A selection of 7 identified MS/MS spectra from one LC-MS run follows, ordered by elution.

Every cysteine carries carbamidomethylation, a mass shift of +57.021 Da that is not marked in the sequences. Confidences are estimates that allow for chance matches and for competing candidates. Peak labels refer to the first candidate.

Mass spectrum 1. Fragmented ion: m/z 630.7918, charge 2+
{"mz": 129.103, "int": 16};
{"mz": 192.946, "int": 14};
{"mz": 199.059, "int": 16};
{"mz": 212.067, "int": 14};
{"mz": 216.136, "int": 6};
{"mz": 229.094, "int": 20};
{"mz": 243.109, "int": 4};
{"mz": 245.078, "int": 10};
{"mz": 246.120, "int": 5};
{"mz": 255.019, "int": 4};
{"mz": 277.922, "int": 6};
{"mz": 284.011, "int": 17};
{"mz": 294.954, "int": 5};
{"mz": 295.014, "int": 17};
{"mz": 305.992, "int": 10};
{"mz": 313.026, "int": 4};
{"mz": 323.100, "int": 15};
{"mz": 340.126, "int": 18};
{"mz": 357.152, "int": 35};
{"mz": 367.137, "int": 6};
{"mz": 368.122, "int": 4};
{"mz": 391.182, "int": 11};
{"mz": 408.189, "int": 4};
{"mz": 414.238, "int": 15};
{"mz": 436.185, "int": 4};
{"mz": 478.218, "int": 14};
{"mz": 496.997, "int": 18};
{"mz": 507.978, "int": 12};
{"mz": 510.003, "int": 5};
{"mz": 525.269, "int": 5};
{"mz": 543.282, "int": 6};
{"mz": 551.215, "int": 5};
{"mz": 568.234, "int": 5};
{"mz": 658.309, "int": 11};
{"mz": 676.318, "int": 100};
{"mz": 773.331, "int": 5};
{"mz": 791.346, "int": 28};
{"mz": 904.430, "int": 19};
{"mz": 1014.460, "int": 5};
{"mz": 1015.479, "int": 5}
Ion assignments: y3 +KED at 391.182; y4 +S at 478.218; y6 +PT at 676.318; y7 +D at 791.346; y8 +L at 904.430; b2 +NN at 229.094; b3 +Q at 357.152; y2-H2O at 245.078; y6-H2O at 658.309; y7-H2O at 773.331; b2-NH3 at 212.067; b3-NH3 at 340.126; b5-NH3 at 568.234; internal SK at 216.136; internal NQ at 243.109; internal PTSK at 414.238; internal PTSKE at 543.282
Likeliest peptide: NNQLDPTSKED
Confidence: very strong
Could also be: -
Theoretical neutral mass: 1259.5630 Da

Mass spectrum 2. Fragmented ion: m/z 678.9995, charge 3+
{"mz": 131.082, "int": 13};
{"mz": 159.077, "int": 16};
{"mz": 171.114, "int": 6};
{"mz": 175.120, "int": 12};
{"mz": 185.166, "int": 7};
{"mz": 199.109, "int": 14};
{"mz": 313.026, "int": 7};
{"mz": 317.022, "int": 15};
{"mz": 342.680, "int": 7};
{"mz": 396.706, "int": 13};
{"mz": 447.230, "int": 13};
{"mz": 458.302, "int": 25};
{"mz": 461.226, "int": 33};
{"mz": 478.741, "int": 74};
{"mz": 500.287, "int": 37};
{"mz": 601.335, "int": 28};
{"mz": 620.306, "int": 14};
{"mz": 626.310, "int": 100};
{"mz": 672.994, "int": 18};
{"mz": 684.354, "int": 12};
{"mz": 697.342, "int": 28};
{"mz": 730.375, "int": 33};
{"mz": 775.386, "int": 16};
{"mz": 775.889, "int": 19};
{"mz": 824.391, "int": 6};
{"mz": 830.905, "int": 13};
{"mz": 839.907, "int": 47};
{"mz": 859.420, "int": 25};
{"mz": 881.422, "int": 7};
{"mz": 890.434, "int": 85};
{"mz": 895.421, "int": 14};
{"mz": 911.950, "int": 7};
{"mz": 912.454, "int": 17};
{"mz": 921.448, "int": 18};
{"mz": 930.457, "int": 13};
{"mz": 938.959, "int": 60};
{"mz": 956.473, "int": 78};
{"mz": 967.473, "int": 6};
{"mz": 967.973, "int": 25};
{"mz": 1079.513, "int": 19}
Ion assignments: y1 +R at 175.120; y4 +PVQ(+0.98) at 500.287; y5 +T at 601.335; y6 +E at 730.375; y7 +E at 859.420; y8 +P at 956.473; y8^2 at 478.741; y12^2 at 697.342; y13^2 +R at 775.386; y14^2 +E at 839.907; y15^2 +T at 890.434; y16^2 +P at 938.959; y16^3 at 626.310; y17^2 +G at 967.473; b2 +TG at 159.077; b10 at 1079.513; y14-H2O^2 at 830.905; y15-H2O^2 at 881.422; y16-NH3^2 at 930.457; a2 at 131.082; prec-H2O^3 at 672.994; internal PT-CO at 171.114; internal PT at 199.109; y13^2 13C at 775.889
Likeliest peptide: TGPTERPPNEPEETPVQ(+0.98)R
Confidence: very strong
Could also be: -
Theoretical neutral mass: 2033.9654 Da

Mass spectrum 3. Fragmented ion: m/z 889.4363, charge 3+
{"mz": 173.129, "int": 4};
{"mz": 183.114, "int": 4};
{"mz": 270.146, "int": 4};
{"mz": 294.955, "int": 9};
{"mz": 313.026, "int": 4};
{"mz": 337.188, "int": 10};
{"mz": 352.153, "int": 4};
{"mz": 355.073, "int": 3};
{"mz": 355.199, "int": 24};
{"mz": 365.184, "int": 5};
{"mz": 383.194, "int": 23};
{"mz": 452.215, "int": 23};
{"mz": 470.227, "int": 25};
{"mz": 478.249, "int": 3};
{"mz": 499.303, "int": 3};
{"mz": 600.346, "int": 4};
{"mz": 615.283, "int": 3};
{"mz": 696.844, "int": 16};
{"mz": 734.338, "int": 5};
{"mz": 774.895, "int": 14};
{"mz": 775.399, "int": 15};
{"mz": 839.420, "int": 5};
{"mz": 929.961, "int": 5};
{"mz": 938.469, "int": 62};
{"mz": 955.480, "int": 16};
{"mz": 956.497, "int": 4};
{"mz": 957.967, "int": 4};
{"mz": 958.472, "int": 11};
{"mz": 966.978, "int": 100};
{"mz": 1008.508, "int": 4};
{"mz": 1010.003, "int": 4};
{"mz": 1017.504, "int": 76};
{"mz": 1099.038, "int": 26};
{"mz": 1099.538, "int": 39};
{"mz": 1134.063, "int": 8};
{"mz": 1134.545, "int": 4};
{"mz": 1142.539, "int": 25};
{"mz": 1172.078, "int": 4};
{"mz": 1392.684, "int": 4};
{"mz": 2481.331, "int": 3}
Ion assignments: y4 at 499.303; y5 +T at 600.346; y8 +PEE at 955.480; y8^2 at 478.249; y12 at 1392.684; y12^2 at 696.844; y13^2 +R at 774.895; y14^2 +E at 839.420; y16^2 +PT at 938.469; y17^2 +G at 966.978; y18^2 +T at 1017.504; y19^2 +Y at 1099.038; y20^2 +S at 1142.539; b4 at 383.194; b5 +S at 470.227; b7 +YT at 734.338; y16-NH3^2 at 929.961; y17-H2O^2 at 957.967; y17-NH3^2 at 958.472; y18-H2O^2 at 1008.508; b4-H2O at 365.184; b5-H2O at 452.215; b6-H2O at 615.283; a4 at 355.199; internal SYT at 352.153; y13^2 13C at 775.399; y19^2 13C at 1099.538
Likeliest peptide: (-17.03)-QASISYTGPTERPPNEPEETPVQR
Confidence: strong
Could also be: -
Theoretical neutral mass: 2665.2620 Da

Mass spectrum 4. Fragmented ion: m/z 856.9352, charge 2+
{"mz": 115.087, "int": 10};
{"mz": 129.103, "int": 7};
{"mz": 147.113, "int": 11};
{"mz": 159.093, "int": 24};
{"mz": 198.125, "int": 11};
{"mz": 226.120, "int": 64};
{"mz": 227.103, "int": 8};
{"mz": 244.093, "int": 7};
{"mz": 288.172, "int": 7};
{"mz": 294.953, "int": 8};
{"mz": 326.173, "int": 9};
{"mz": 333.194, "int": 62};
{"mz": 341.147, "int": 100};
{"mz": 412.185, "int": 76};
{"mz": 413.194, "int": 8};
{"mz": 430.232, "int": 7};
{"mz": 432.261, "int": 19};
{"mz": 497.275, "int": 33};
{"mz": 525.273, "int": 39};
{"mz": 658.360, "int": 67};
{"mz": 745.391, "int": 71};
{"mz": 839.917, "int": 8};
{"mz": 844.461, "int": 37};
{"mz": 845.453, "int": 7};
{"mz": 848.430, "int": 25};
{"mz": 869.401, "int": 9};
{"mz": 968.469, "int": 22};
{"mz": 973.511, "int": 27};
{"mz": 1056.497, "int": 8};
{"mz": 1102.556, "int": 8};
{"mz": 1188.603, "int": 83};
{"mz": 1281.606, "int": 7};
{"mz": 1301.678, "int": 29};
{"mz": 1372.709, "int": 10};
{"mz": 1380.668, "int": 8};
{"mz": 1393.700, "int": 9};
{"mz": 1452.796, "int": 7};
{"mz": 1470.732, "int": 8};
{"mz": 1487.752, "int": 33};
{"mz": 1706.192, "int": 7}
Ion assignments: y1 +K at 147.113; y2 +W at 333.194; y3 +V at 432.261; y5 +PE at 658.360; y6 +S at 745.391; y7 +V at 844.461; y8 +E at 973.511; y10 +SQ at 1188.603; y11 +L at 1301.678; y12 +A at 1372.709; y13 +D at 1487.752; b2 +PQ at 226.120; b3 +D at 341.147; b4 +A at 412.185; b5 +L at 525.273; b8 +SQE at 869.401; b9 +V at 968.469; b12 +SPE at 1281.606; b13 +V at 1380.668; y1-H2O at 129.103; y13-NH3 at 1470.732; a2 at 198.125; a5 at 497.275; prec-NH3^2 at 848.430; internal PE at 227.103; internal QD at 244.093; internal PEV at 326.173; imm(W) at 159.093
Likeliest peptide: PQDALSQEVSPEVWK
Confidence: very strong
Could also be: -
Theoretical neutral mass: 1711.8417 Da

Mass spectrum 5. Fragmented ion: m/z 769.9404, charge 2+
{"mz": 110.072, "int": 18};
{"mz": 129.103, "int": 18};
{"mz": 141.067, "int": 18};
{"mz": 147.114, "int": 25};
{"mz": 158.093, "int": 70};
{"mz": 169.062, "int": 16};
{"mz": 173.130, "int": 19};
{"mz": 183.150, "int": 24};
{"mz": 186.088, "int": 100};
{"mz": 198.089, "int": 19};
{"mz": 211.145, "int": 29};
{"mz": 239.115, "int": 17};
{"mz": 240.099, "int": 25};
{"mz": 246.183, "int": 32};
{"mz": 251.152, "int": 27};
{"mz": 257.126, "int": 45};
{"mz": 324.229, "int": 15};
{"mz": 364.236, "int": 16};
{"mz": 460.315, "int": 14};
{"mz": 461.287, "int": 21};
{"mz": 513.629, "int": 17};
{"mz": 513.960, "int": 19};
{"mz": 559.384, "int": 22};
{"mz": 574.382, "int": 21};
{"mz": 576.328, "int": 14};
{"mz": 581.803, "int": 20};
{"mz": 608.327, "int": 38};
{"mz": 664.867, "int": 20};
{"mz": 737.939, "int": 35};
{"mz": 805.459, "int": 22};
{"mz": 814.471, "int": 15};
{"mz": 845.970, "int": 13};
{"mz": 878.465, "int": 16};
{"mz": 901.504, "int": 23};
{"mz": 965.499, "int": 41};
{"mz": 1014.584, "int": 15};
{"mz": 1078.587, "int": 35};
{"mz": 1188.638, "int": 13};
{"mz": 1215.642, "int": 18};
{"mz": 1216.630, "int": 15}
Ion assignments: y1 +K at 147.114; y2 +V at 246.183; y4 +TI at 460.315; y5 +V at 559.384; y8 +GM(+15.99)D at 878.465; y9 +S at 965.499; y10 +L at 1078.587; y11 +H at 1215.642; y11^2 at 608.327; y12^2 +L at 664.867; b2 +PI at 211.145; b3 +L at 324.229; b4 +H at 461.287; y1-H2O at 129.103; y8-CH4SO at 814.471; y9-CH4SO at 901.504; y10-CH4SO at 1014.584; y11-CH4SO^2 at 576.328; b11-H2O^2 at 581.803; a2 at 183.150; prec-CH4SO^2 at 737.939; internal LH at 251.152; internal ILH at 364.236; imm(H) at 110.072
Likeliest peptide: PILHLSGM(+15.99)DVTIVK
Confidence: very strong
Could also be: -
Theoretical neutral mass: 1537.8538 Da

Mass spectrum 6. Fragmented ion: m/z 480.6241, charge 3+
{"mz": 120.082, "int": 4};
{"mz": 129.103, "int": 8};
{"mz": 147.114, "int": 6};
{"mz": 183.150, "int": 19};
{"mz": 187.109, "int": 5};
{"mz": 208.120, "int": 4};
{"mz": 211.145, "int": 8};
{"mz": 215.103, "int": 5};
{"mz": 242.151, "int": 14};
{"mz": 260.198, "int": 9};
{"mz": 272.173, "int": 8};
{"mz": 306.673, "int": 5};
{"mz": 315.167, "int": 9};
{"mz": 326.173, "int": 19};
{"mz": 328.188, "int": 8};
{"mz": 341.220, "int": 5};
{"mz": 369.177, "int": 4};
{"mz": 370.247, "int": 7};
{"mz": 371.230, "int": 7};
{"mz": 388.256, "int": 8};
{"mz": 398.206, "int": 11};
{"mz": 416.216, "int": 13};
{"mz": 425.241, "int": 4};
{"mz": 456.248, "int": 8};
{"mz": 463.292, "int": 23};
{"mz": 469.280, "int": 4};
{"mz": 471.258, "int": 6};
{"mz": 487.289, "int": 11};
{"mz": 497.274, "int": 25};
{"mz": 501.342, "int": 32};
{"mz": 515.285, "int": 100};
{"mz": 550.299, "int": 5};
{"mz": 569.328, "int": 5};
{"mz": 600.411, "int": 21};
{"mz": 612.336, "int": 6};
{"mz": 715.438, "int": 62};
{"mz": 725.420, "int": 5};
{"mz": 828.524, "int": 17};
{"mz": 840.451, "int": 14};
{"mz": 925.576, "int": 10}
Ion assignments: y1 +K at 147.114; y2 +I at 260.198; y3 +Q at 388.256; y4 +L at 501.342; y5 +V at 600.411; y6 +D at 715.438; y7 +L at 828.524; y8 +P at 925.576; y8^2 at 463.292; b3 +KGE at 315.167; b4 +T at 416.216; b5 +V at 515.285; b6 +P at 612.336; b6^2 at 306.673; b7 +L at 725.420; b8 +D at 840.451; y1-H2O at 129.103; y3-H2O at 370.247; y3-NH3 at 371.230; b4-H2O at 398.206; b5-H2O at 497.274; a5 at 487.289; internal PL-CO at 183.150; internal DV-CO at 187.109; internal PL at 211.145; internal DV at 215.103; internal LQ at 242.151; internal PLD at 326.173; internal LDV at 328.188; internal VLQ at 341.220; internal VPLD at 425.241; internal DVLQ at 456.248
Likeliest peptide: KGETVPLDVLQIK
Confidence: very strong
Could also be: -
Theoretical neutral mass: 1438.8395 Da

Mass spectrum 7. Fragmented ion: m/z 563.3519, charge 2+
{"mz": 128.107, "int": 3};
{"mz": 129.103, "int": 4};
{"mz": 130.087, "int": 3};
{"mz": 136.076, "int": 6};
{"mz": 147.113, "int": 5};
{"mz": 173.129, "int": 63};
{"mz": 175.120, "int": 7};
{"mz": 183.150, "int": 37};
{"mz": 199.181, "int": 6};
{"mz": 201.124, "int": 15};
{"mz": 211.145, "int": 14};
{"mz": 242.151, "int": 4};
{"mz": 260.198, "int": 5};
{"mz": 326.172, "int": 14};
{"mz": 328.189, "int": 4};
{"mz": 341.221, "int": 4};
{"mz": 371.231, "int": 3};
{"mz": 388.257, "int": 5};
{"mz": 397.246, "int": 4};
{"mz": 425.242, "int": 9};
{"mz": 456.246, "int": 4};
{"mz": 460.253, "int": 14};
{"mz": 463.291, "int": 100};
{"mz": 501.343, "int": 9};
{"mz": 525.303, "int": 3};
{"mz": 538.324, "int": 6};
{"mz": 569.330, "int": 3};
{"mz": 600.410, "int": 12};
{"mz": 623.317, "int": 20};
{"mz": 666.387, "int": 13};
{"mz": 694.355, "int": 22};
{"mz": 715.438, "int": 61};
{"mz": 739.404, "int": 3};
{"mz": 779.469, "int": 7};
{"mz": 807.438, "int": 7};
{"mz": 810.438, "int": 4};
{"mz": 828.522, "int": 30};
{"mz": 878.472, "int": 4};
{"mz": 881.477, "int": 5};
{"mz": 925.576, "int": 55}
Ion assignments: y1 +K at 147.113; y2 +I at 260.198; y3 +Q at 388.257; y4 +L at 501.343; y5 +V at 600.410; y6 +D at 715.438; y7 +L at 828.522; y8 +P at 925.576; y8^2 at 463.291; b2 +TV at 201.124; y1-H2O at 129.103; y1-NH3 at 130.087; y3-NH3 at 371.231; a2 at 173.129; internal PL-CO at 183.150; internal PL at 211.145; internal LQ at 242.151; internal PLD at 326.172; internal LDV at 328.189; internal VLQ at 341.221; internal VPLD at 425.242; internal DVLQ at 456.246; internal PLDVL at 538.324; internal PLDVLQ at 666.387
Likeliest peptide: TVPLDVLQIK
Confidence: very strong
Could also be: -
Theoretical neutral mass: 1124.6805 Da

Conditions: The sample is from Homo sapiens. Fragmentation technique: HCD.